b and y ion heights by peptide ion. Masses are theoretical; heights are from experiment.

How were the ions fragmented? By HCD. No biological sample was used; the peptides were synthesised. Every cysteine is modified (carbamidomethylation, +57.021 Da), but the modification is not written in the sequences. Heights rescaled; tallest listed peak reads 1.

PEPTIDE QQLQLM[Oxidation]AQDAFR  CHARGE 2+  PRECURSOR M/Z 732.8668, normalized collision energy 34
<pre>
(175.12,1.000) [y1]
(257.12,0.433) [b2]
(322.19,0.126) [y2]
(370.21,0.353) [b3]
(393.22,0.532) [y3]
(498.27,0.052) [b4]
(508.25,0.262) [y4]
(636.31,0.268) [y5]
(707.35,0.911) [y6]
(854.38,0.590) [y7]
(967.47,0.591) [y8]
(1095.53,0.360) [y9]
(1208.61,0.354) [y10]
</pre>

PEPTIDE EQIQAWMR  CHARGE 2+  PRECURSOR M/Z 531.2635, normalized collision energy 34
<pre>
(175.12,0.636) [y1]
(258.11,0.275) [b2]
(306.16,0.215) [y2]
(371.19,0.172) [b3]
(492.24,0.421) [y3]
(563.28,0.821) [y4]
(691.33,1.000) [y5]
(804.42,0.743) [y6]
</pre>

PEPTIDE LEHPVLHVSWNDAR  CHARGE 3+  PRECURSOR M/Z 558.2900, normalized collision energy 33
<pre>
(175.12,0.296) [y1]
(243.13,0.069) [b2]
(246.16,0.791) [y2]
(331.16,0.016) [y5^2]
(361.18,0.020) [y3]
(380.19,0.360) [b3]
(413.73,0.199) [b7^2]
(463.27,0.044) [b8^2]
(492.74,0.151) [y8^2]
(549.28,0.068) [y9^2]
(576.31,0.091) [b5]
(598.81,0.020) [y10^2]
(647.34,0.446) [y11^2]
(661.31,0.243) [y5]
(689.40,0.293) [b6]
(715.87,0.118) [y12^2]
(748.34,1.000) [y6]
(780.39,0.023) [y13^2]
(826.46,0.112) [b7]
(847.41,0.483) [y7]
(925.53,0.021) [b8]
(984.46,0.242) [y8]
(1097.55,0.140) [y9]
(1196.62,0.042) [y10]
(1293.67,0.044) [y11]
</pre>

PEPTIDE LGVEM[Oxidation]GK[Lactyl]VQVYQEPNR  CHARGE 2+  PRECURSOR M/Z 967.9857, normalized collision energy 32
<pre>
(171.11,0.099) [b2]
(175.12,0.209) [y1]
(270.18,0.083) [b3]
(289.16,0.050) [y2]
(386.21,0.886) [y3]
(399.22,0.126) [b4]
(515.26,0.517) [y4]
(546.26,0.095) [b5]
(643.32,0.269) [y5]
(666.85,0.052) [y10^2]
(803.40,0.121) [b7]
(806.38,0.790) [y6]
(902.47,0.191) [b8]
(905.45,0.452) [y7]
(1030.52,0.091) [b9]
(1033.51,1.000) [y8]
(1132.57,0.946) [y9]
(1332.69,0.137) [y10]
(1389.71,0.488) [y11]
(1549.76,0.011) [b13]
(1665.79,0.126) [y13]
</pre>

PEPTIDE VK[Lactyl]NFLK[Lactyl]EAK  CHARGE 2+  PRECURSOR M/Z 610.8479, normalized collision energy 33
<pre>
(147.11,0.074) [y1]
(218.15,0.128) [y2]
(300.19,0.315) [b2]
(347.19,0.106) [y3]
(404.23,0.004) [y6^2]
(414.23,0.118) [b3]
(547.31,0.271) [y4]
(561.30,0.130) [b4]
(561.31,0.130) [y8^2]
(660.39,0.219) [y5]
(674.39,0.018) [b5]
(807.46,0.287) [y6]
(874.50,0.010) [b6]
(921.50,1.000) [y7]
(1121.62,0.196) [y8]
</pre>

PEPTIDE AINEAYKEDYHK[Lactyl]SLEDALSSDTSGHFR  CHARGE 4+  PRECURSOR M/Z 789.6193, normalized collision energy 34
<pre>
(175.12,0.395) [y1]
(185.13,0.158) [b2]
(299.17,0.108) [b3]
(322.19,0.133) [y2]
(352.68,0.062) [y6^2]
(428.21,0.115) [b4]
(453.71,0.127) [y8^2]
(499.25,0.073) [b5]
(516.27,0.198) [y4]
(603.30,0.305) [y5]
(704.35,0.392) [y6]
(789.36,0.148) [y20^3]
(790.41,1.000) [b7]
(811.38,0.075) [y15^2]
(811.38,0.075) [b13^2]
(819.37,0.548) [y7]
(906.41,0.398) [y8]
(989.96,0.373) [b16^2]
(993.44,0.604) [y9]
(994.45,0.370) [b26^3]
(1034.48,0.159) [b9]
(1106.52,0.139) [y10]
</pre>

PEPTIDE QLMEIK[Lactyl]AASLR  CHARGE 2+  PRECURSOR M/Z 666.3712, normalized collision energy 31
<pre>
(175.12,0.922) [y1]
(242.15,0.480) [b2]
(288.20,0.091) [y2]
(359.22,0.076) [y6^2]
(373.19,0.088) [b3]
(375.24,0.219) [y3]
(408.22,0.025) [b6^2]
(415.76,0.097) [y7^2]
(446.27,0.431) [y4]
(480.28,0.071) [y8^2]
(502.23,0.125) [b4]
(517.31,0.561) [y5]
(545.80,0.020) [y9^2]
(615.32,0.050) [b5]
(717.43,0.849) [y6]
(815.43,0.080) [b6]
(830.51,0.442) [y7]
(959.55,0.710) [y8]
(1044.54,0.012) [b9]
(1090.59,1.000) [y9]
(1203.68,0.051) [y10]
</pre>

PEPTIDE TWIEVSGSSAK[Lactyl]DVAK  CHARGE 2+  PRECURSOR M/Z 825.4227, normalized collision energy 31
<pre>
(147.11,0.099) [y1]
(218.15,0.065) [y2]
(288.13,1.000) [b2]
(317.22,0.046) [y3]
(395.72,0.018) [y7^2]
(401.22,0.130) [b3]
(432.25,0.065) [y4]
(439.23,0.003) [y8^2]
(467.75,0.005) [y9^2]
(511.26,0.042) [y10^2]
(530.26,0.203) [b4]
(560.80,0.018) [y11^2]
(625.32,0.009) [y12^2]
(629.33,0.008) [b5]
(632.36,0.086) [y5]
(703.40,0.031) [y6]
(716.36,0.006) [b6]
(790.43,0.115) [y7]
(877.46,0.065) [y8]
(934.48,0.245) [y9]
(1021.52,0.607) [y10]
(1120.58,0.281) [y11]
(1218.60,0.009) [b11]
(1249.63,0.204) [y12]
(1362.71,0.185) [y13]
</pre>

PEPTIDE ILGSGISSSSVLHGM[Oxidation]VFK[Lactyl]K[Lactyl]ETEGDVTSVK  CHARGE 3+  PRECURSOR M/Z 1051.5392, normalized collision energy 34
<pre>
(147.11,0.656) [y1]
(227.18,1.000) [b2]
(284.20,0.602) [b3]
(333.21,0.918) [y3]
(434.26,0.931) [y4]
(468.24,0.342) [y9^2]
(533.33,0.473) [y5]
(705.38,0.470) [y7]
(834.42,0.323) [y8]
(935.47,0.563) [y9]
(1026.50,0.346) [y17^2]
(1064.51,0.639) [y10]
(1264.63,0.650) [y11]
(1306.64,0.662) [y23^2]
(1464.74,0.579) [y12]
(1611.81,0.491) [y13]
</pre>

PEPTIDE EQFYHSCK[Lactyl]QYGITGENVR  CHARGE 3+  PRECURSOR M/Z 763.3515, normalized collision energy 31
<pre>
(175.12,0.185) [y1]
(258.11,0.169) [b2]
(274.19,0.032) [y2]
(338.17,0.054) [y6^2]
(353.15,0.003) [b5^2]
(388.23,0.098) [y3]
(394.72,0.003) [y7^2]
(405.18,0.031) [b3]
(504.76,0.006) [y9^2]
(517.27,0.057) [y4]
(568.24,0.058) [b4]
(574.29,0.426) [y5]
(576.74,0.021) [b8^2]
(675.34,1.000) [y6]
(705.30,0.051) [b5]
(748.86,0.063) [y12^2]
(750.81,0.026) [b11^2]
(788.43,0.275) [y7]
(792.33,0.056) [b6]
(845.45,0.887) [y8]
(886.39,0.006) [b14^2]
(1007.93,0.009) [b16^2]
(1008.51,0.377) [y9]
(1080.00,0.002) [y17^2]
(1136.57,0.070) [y10]
(1336.69,0.004) [y11]
(1500.62,0.030) [b11]
</pre>

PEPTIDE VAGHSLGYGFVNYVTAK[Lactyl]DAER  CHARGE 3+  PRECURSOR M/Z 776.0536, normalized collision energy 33
<pre>
(171.11,0.032) [b2]
(175.12,0.138) [y1]
(304.16,0.045) [y2]
(345.67,0.018) [y5^2]
(365.19,0.042) [b4]
(375.20,0.152) [y3]
(381.19,0.017) [y6^2]
(421.71,0.018) [b9^2]
(431.72,0.031) [y7^2]
(452.23,0.045) [b5]
(481.25,0.135) [y8^2]
(490.23,0.145) [y4]
(495.25,0.049) [b10^2]
(544.78,0.020) [b11^2]
(565.31,0.058) [b6]
(601.80,0.053) [b12^2]
(622.33,0.044) [b7]
(683.33,0.054) [b13^2]
(690.34,0.196) [y5]
(761.38,0.281) [y6]
(785.39,0.092) [b8]
(842.42,0.193) [b9]
(862.43,1.000) [y7]
(961.49,0.497) [y8]
(981.48,0.008) [y17^2]
(989.48,0.344) [b10]
(1088.55,0.117) [b11]
(1124.56,0.172) [y9]
(1202.60,0.163) [b12]
(1238.60,0.175) [y10]
(1337.67,0.027) [y11]
(1365.66,0.045) [b13]
(1464.73,0.012) [b14]
(1636.81,0.009) [b16]
</pre>

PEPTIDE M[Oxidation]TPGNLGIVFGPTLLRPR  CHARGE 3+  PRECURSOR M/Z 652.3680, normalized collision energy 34
<pre>
(175.12,0.132) [y1]
(249.09,0.190) [b2]
(272.17,0.059) [y2]
(426.77,0.042) [y7^2]
(455.29,0.059) [y8^2]
(528.82,0.085) [y9^2]
(578.35,0.183) [y10^2]
(634.90,0.086) [y11^2]
(663.41,0.490) [y12^2]
(719.95,0.140) [y13^2]
(776.97,0.074) [y14^2]
(805.48,0.306) [y15^2]
(852.54,0.038) [y7]
(854.01,1.000) [y16^2]
(1056.63,0.066) [y9]
(1155.70,0.045) [y10]
(1325.81,0.032) [y12]
</pre>

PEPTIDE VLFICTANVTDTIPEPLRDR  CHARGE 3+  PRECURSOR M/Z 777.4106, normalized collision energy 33
<pre>
(175.12,0.245) [y1]
(213.16,0.424) [b2]
(360.23,0.243) [b3]
(441.74,0.040) [y7^2]
(548.81,0.198) [y9^2]
(656.38,0.090) [y5]
(656.85,0.074) [y11^2]
(706.38,0.062) [y12^2]
(763.40,0.158) [y13^2]
(798.92,0.267) [y14^2]
(849.44,0.449) [y15^2]
(882.48,0.073) [y7]
(929.46,1.000) [y16^2]
(986.00,0.419) [y17^2]
(1059.54,0.567) [y18^2]
(1119.59,0.148) [b10]
</pre>